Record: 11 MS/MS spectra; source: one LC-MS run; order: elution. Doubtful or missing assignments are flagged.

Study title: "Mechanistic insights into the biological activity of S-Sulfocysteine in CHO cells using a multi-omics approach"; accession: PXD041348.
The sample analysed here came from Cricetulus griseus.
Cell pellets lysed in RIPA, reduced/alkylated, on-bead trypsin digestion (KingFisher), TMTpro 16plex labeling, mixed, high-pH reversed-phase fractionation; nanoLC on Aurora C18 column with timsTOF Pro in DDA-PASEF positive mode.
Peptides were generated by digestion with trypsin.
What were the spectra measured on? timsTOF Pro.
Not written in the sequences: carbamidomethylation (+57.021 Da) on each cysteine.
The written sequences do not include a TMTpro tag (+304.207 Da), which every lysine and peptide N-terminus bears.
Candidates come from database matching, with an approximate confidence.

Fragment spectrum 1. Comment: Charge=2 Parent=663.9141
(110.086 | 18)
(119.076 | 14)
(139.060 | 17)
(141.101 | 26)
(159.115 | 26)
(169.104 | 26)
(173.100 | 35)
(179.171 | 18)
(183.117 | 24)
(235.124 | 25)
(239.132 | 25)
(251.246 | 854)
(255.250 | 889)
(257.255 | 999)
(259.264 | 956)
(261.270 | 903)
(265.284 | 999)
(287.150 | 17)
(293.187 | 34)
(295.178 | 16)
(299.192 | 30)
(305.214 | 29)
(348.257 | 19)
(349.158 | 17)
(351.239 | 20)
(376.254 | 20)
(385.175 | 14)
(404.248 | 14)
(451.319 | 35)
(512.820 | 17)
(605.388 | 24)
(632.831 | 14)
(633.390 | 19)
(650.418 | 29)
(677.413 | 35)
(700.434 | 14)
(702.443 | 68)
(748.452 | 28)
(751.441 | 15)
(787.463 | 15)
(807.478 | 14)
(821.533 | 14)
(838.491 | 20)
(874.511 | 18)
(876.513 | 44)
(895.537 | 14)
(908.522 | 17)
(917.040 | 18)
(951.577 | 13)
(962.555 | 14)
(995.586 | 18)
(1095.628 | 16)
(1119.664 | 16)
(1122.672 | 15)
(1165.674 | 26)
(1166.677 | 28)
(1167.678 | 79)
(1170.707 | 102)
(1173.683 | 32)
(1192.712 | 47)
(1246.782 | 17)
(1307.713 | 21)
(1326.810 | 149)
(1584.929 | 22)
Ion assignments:
| m/z | ion |
|---|---|
| 305.214 | whole tag |
| 348.257 | a1 |
| 376.254 | b1 |
| 451.319 | y1 |
| 633.390 | y3-NH3 |
| 650.418 | y3 |
| 677.413 | b4 |
| 748.452 | b5 |
| 838.491 | y5 |
| 876.513 | b6 |
| 951.577 | y6 |
Peptide: ALSTAQK (probable, 90%)
Molecular formula: C46[13C]14H105N11[15N]4O17
Error: -2.1 ppm
Cleavages seen: 5 of 6
Measured neutral mass: 1325.814 Da

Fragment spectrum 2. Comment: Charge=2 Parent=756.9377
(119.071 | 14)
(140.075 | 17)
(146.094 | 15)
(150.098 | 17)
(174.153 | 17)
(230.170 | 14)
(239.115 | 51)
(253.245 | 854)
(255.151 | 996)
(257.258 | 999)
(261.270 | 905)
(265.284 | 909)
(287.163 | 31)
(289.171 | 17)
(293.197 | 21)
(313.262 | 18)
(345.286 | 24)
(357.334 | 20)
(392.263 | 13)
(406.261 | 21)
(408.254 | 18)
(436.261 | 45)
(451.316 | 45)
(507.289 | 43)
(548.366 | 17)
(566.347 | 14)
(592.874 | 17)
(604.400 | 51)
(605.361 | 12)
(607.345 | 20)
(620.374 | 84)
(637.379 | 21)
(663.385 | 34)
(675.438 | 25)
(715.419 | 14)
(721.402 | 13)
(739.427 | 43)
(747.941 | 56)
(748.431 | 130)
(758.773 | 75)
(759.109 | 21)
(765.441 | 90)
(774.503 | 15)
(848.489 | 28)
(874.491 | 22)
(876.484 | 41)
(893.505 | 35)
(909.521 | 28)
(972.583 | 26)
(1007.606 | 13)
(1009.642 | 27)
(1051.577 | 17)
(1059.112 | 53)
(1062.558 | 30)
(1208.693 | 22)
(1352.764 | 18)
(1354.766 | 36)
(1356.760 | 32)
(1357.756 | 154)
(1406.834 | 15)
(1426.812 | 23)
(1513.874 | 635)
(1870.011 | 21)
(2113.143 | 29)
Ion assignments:
| m/z | ion |
|---|---|
| 408.254 | a1 |
| 436.261 | b1 |
| 451.316 | y1 |
| 507.289 | b2 |
| 566.347 | y2 |
| 620.374 | b3 |
| 637.379 | y3 |
| 747.941 | p-H2O++ |
| 748.431 | b4 |
| 765.441 | y4 |
| 876.484 | b5 |
| 893.505 | y5 |
| 1062.558 | b7 |
Peptide: MAIQQADK (probable, 90%)
Molecular formula: C53[13C]14H115N13[15N]4O19S
Error: -1.2 ppm
Cleavages seen: 7 of 7
Measured neutral mass: 1511.861 Da

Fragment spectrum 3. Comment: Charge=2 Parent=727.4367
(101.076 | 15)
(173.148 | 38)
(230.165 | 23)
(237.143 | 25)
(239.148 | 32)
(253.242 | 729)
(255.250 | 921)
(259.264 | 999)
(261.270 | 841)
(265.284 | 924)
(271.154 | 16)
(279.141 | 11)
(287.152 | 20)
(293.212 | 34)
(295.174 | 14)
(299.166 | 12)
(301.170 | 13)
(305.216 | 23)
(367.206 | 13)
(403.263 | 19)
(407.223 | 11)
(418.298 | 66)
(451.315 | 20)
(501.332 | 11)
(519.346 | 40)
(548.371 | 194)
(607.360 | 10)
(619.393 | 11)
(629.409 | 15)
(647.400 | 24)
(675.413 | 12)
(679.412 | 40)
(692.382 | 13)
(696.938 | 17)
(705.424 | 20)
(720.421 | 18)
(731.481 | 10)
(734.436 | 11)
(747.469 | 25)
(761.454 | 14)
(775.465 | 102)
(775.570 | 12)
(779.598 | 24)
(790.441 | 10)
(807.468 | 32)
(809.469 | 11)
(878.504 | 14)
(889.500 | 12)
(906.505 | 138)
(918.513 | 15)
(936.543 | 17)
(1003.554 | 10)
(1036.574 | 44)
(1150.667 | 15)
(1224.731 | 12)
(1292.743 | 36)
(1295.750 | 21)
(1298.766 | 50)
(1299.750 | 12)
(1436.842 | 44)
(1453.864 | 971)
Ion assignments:
| m/z | ion |
|---|---|
| 305.216 | whole tag |
| 418.298 | b1 |
| 451.315 | y1 |
| 501.332 | b2-H2O |
| 519.346 | b2 |
| 548.371 | y2 |
| 647.400 | b3 |
| 679.412 | y3 |
| 747.469 | a4 |
| 775.465 | b4 |
| 790.441 | y4-NH3 |
| 807.468 | y4 |
| 878.504 | a5 |
| 906.505 | b5 |
| 918.513 | y5-NH3 |
| 1003.554 | b6 |
| 1036.574 | y6 |
| 1453.864 | p |
Peptide: ITQQMPK (probable, 90%)
Molecular formula: C52[13C]14H114N12[15N]4O17S
Error: -2.1 ppm
Cleavages seen: 6 of 6
From protein: Vigilin (Hdlbp, G3H4V0)
Taxon: Cricetulus griseus
Measured neutral mass: 1452.859 Da

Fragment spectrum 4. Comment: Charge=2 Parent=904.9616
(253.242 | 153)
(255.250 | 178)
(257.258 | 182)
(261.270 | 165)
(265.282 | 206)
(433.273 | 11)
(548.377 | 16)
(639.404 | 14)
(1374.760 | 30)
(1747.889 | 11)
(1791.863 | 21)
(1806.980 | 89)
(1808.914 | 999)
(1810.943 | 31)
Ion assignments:
| m/z | ion |
|---|---|
| 639.404 | y3 |
| 1808.914 | p |
Peptide: ICGPCYDSTK (possible, 60%)
Measured neutral mass: 1807.909 Da

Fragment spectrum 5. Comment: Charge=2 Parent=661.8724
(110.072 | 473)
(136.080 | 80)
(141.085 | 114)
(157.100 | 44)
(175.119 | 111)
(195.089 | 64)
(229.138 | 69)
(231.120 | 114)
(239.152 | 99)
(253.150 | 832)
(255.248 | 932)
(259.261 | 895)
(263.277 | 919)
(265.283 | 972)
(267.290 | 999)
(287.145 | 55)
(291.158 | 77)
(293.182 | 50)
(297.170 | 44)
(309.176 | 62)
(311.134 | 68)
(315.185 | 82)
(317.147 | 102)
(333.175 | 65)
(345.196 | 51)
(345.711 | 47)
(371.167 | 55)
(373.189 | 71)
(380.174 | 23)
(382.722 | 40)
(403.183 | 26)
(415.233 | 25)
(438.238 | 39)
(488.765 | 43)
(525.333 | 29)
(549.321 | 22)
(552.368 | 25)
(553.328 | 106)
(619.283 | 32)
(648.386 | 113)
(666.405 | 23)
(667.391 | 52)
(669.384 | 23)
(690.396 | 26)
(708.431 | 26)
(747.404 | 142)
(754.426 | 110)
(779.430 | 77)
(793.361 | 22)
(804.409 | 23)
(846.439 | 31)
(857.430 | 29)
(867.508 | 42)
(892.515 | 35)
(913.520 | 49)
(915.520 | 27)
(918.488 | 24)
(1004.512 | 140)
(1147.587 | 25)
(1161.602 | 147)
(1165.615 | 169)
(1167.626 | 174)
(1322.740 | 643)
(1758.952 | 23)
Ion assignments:
| m/z | ion |
|---|---|
| 175.119 | y1 |
| 648.386 | b3 |
| 779.430 | b4 |
| 804.409 | y6 |
| 892.515 | b5 |
| 1322.740 | p |
Peptide: TLEMLQQR (probable, 90%)
Molecular formula: C50[13C]7H100N14[15N]2O17S
Error: -3.5 ppm
Cleavages seen: 5 of 7
Measured neutral mass: 1321.730 Da

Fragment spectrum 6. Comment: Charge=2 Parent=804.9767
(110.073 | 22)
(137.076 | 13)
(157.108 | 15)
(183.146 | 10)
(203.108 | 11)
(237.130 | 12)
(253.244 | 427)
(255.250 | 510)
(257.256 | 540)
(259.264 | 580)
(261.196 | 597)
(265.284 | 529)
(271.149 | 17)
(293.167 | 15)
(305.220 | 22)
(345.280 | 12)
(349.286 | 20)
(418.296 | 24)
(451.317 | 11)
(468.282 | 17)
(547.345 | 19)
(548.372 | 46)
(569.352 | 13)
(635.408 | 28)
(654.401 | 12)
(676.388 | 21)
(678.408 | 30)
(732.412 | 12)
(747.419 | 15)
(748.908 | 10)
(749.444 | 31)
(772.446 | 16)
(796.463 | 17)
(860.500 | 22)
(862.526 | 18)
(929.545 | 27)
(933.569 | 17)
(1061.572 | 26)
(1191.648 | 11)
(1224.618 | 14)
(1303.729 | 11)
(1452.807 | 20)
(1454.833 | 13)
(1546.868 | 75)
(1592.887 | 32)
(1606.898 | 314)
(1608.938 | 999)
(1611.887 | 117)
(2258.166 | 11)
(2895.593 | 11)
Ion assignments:
| m/z | ion |
|---|---|
| 418.296 | b1 |
| 451.317 | y1 |
| 547.345 | b2 |
| 548.372 | y2 |
| 635.408 | y3 |
| 676.388 | b3 |
| 732.412 | y4-NH3 |
| 747.419 | b4 |
| 749.444 | y4 |
| 796.463 | p-NH3++ |
| 860.500 | b5 |
| 862.526 | y5 |
| 933.569 | y6 |
| 1061.572 | b7 |
| 1191.648 | y8 |
| 1608.938 | p |
Peptide: IEEALNSPK (probable, 90%)
Molecular formula: C59[13C]14H123N13[15N]4O22
Error: +0.5 ppm
Cleavages seen: 8 of 8
Measured neutral mass: 1607.939 Da

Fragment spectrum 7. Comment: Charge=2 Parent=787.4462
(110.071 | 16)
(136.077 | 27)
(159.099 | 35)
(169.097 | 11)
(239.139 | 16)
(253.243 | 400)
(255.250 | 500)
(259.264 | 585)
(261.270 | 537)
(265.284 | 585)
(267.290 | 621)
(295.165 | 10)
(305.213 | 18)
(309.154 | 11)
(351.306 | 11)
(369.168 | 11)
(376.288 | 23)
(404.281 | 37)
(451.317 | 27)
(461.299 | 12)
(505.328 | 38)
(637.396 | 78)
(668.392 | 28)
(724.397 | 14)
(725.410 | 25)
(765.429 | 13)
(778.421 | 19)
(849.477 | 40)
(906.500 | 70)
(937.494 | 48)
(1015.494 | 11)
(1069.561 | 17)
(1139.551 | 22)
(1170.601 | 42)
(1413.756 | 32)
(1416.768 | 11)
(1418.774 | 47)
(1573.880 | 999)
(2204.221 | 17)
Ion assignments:
| m/z | ion |
|---|---|
| 136.077 | imm. Y |
| 305.213 | whole tag |
| 376.288 | a1 |
| 404.281 | b1 |
| 451.317 | y1 |
| 505.328 | b2 |
| 637.396 | y2 |
| 668.392 | b3 |
| 725.410 | b4 |
| 849.477 | y4 |
| 906.500 | y5 |
| 937.494 | b6 |
| 1069.561 | y6 |
| 1170.601 | y7 |
| 1573.880 | p |
Peptide: VTYGPDWK (probable, 90%)
Molecular formula: C62[13C]14H114N12[15N]4O19
Error: -1.2 ppm
Cleavages seen: 6 of 7
Measured neutral mass: 1572.878 Da

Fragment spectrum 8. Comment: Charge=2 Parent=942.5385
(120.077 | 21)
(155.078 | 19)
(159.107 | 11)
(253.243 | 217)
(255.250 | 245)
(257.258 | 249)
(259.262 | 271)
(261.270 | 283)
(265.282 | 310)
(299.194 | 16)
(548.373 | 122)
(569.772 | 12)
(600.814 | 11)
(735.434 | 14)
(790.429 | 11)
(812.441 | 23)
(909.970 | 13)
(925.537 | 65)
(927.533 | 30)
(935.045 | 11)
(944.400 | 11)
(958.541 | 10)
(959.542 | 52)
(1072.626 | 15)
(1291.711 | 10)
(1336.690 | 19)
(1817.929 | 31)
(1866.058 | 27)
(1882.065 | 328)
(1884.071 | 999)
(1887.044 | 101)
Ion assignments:
| m/z | ion |
|---|---|
| 548.373 | y2 |
| 812.441 | b5 |
| 925.537 | b6 |
| 959.542 | y6 |
| 1072.626 | y7 |
| 1336.690 | b10 |
| 1884.071 | p |
Peptide: TFSTALPQADPK (probable, 90%)
Molecular formula: C73[13C]14H140N16[15N]4O25
Error: -1.3 ppm
Cleavages seen: 3 of 11
From protein: Acyl-CoA dehydrogenase family member 11 (Acad11, G3GZH2)
Taxon: Cricetulus griseus
Measured neutral mass: 1883.062 Da

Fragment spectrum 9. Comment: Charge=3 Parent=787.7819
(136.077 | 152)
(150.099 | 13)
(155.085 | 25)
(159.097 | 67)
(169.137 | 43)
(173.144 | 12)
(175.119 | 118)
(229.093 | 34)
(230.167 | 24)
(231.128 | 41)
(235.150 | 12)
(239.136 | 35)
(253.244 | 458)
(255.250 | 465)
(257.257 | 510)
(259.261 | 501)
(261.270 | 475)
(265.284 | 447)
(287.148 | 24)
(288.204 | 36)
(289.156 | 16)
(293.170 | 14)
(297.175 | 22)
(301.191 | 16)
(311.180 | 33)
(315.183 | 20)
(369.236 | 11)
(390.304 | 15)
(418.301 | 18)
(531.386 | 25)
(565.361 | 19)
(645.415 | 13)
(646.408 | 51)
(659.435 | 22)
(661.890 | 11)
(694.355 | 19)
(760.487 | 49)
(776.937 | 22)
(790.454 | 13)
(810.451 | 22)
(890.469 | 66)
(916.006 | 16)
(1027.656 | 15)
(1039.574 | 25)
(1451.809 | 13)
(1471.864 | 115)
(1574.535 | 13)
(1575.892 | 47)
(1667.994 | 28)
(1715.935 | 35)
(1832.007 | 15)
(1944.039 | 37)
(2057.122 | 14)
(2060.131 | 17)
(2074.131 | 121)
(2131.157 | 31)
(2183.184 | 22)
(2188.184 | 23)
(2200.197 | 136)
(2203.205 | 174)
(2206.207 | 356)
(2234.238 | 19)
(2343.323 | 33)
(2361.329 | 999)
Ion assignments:
| m/z | ion |
|---|---|
| 136.077 | imm. Y |
| 175.119 | y1 |
| 288.204 | y2 |
| 390.304 | a1 |
| 418.301 | b1 |
| 531.386 | b2 |
| 646.408 | b3 |
| 661.890 | y8++ |
| 694.355 | y5 |
| 776.937 | y10++ |
| 890.469 | y7 |
| 1039.574 | b6 |
| 1451.809 | y9 |
| 1471.864 | b7 |
| 1667.994 | b9 |
| 1715.935 | y11 |
| 1944.039 | y13 |
| 2057.122 | b12-NH3 |
| 2074.131 | b12 |
| 2361.329 | p |
Peptide: LLDYTEKPVYQDLR (probable, 90%)
Molecular formula: C96[13C]14H175N21[15N]4O31
Error: +0.1 ppm
Cleavages seen: 10 of 13
From protein: Serine/threonine-protein kinase VRK1 (Vrk1, A0A8C2M2U9)
Taxon: Cricetulus griseus
Measured neutral mass: 2360.324 Da

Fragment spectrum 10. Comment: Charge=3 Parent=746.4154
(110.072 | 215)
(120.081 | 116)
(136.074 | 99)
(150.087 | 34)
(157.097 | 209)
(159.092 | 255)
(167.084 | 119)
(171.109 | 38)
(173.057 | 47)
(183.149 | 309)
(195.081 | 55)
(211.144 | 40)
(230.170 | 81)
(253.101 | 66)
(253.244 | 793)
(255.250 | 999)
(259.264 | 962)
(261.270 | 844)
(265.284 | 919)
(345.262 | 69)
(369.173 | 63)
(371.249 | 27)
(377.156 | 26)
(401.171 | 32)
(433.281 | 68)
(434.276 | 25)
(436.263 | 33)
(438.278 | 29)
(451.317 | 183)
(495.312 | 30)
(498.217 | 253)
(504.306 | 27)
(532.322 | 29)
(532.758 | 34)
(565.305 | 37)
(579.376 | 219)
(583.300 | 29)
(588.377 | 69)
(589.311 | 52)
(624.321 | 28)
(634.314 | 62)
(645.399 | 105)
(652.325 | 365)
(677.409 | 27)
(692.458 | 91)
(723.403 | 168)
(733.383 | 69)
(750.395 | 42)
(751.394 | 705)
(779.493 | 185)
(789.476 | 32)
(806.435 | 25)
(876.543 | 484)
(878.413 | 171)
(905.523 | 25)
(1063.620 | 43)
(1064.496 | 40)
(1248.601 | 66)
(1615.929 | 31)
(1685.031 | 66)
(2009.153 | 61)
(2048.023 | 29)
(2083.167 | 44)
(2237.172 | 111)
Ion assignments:
| m/z | ion |
|---|---|
| 451.317 | y1 |
| 495.312 | y6++ |
| 498.217 | int PLGDD |
| 579.376 | y2 |
| 634.314 | b3-H2O |
| 652.325 | b3 |
| 692.458 | y3 |
| 723.403 | a4 |
| 733.383 | b4-H2O |
| 751.394 | b4 |
| 779.493 | y4 |
| 876.543 | y5 |
| 1248.601 | b9 |
Peptide: MESVPLGDDLPSLQK (confident, 99%)
Molecular formula: C86[13C]14H167N19[15N]4O31S
Error: -1.2 ppm
Cleavages seen: 8 of 14
Measured neutral mass: 2236.224 Da
Probably mixed in: QGDTGDWIGTFLGHK (3+), giving y2 588.377, y3 645.399, b6 878.413, y7 1063.620, b7 1064.496

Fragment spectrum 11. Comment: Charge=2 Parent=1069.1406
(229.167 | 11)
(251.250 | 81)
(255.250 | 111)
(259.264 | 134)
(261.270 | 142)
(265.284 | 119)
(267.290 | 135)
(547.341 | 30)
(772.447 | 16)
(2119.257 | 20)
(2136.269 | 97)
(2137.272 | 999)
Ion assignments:
| m/z | ion |
|---|---|
| 547.341 | b2 |
| 772.447 | b4 |
| 2137.272 | p |
Peptide: ELPQPLLSVEYLK (possible, 60%)
Measured neutral mass: 2136.267 Da